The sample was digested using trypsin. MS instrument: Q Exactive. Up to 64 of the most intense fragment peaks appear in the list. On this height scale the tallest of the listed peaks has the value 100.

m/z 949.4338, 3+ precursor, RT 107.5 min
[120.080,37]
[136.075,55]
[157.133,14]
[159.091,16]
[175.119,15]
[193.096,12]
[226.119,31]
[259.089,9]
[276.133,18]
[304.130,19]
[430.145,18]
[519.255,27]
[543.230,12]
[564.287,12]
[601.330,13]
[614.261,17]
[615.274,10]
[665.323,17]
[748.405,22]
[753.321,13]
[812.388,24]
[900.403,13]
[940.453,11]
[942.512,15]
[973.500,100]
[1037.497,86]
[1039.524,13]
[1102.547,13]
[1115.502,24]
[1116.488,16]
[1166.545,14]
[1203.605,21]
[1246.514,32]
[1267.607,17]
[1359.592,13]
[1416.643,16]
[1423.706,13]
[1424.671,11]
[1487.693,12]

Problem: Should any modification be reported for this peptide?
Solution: The answer is yes: oxidation on M22.

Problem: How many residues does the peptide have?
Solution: 23 residues long.

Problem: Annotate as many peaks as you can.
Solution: 175.119 y1, 564.287 y4, 665.323 y5, 812.388 y6, 940.453 y7, 1037.497 y8, 519.255 y8 2+, 1166.545 y9, 1267.607 y10, 1487.693 y12, 753.321 b6, 900.403 b7, 1115.502 b9, 1246.514 b10, 1359.592 b11, 1416.643 b12, 601.330 y5-CH4SO, 973.500 y8-CH4SO, 1102.547 y9-CH4SO, 226.119 internal PQ, 276.133 internal QF, 120.080 imm F, 136.075 imm Y, 159.091 imm W

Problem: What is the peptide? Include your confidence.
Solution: {"LDWSHNFTNMLGYTEPQFTELM(+15.99)R": "99%"}

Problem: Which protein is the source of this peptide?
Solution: Citrate synthase (rCG_42519, A6KSC0), residues 234 to 256; the same sequence is also encoded elsewhere (other genes: 1).

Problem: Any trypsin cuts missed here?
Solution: None were missed.